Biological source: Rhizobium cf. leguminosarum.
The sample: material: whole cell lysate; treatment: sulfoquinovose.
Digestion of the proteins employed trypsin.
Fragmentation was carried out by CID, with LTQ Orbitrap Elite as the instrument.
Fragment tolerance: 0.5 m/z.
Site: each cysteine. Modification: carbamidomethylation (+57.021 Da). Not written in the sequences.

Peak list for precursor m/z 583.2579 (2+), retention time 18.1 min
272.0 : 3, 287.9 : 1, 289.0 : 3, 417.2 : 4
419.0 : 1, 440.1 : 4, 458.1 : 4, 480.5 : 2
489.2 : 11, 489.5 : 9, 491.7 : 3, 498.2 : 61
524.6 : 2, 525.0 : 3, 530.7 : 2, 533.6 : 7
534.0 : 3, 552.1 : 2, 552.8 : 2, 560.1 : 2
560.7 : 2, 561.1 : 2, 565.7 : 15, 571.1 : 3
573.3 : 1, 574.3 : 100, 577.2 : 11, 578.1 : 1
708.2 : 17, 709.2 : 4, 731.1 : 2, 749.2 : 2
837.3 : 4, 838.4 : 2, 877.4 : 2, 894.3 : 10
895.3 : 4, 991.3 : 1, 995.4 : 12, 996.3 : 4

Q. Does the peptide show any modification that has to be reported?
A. No, there is none to report.

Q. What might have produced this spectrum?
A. VATGEMCQNR [very strong, 99%]

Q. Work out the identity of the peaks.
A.
574.3 → precursor-18^2
498.2 → y8^2
708.2 → y5
995.4 → y8
577.2 → y4
489.2 → y8-18^2
894.3 → y7
533.6 → y9^2
837.3 → y6
709.2 → y5 13C
417.2 → y3
895.3 → y7 13C
458.1 → b5
440.1 → b5-18
996.3 → y8 13C
289.0 → y2
571.1 → b6-18
524.6 → y9-18^2
749.2 → b7
838.4 → y6 13C
578.1 → y4 13C
991.3 → b9

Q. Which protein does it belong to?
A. L-fuconate dehydratase (A4U53_01070, A0A179BW52, Rhizobium leguminosarum), residues 296 to 305 (not unique: other genes encoding it, 22).

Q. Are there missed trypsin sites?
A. Missed cleavages: none.